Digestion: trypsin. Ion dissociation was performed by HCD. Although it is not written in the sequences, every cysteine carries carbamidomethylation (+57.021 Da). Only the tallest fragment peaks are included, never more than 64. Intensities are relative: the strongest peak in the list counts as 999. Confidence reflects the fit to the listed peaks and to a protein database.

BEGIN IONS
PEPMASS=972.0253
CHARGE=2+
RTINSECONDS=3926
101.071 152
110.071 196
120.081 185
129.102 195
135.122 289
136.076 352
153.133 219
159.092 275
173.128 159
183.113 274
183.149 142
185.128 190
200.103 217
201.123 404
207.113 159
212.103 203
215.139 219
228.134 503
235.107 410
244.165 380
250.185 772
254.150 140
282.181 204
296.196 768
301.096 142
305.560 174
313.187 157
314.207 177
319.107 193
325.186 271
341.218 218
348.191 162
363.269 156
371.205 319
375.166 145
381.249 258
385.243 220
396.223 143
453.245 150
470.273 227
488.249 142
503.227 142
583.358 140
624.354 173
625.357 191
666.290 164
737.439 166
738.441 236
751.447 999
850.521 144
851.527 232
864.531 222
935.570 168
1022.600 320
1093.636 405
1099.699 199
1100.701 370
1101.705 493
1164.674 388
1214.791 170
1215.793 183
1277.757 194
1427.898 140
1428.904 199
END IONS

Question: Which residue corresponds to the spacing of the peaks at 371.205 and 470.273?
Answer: Difference 99.068, in line with valine (V) (residue mass 99.068).

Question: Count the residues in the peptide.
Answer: 19 residues long.

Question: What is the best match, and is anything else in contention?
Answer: YAICSALAASALPALVMSK(+6.02)
Assignment confidence: 99%

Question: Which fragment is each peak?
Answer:
153.13,y1
371.21,y3
470.27,y4
583.36,y5
751.45,y7
864.53,y8
935.57,y9
1022.60,y10
1093.64,y11
1164.67,y12
1277.76,y13
235.11,b2
348.19,b3
666.29,b6
135.12,y1-H2O
453.25,y4-NH3
207.11,a2
282.18,int(ALP)
301.10,int(CSA-H2O)
319.11,int(CSA)
381.25,int(PALV)
136.08,imm(Y)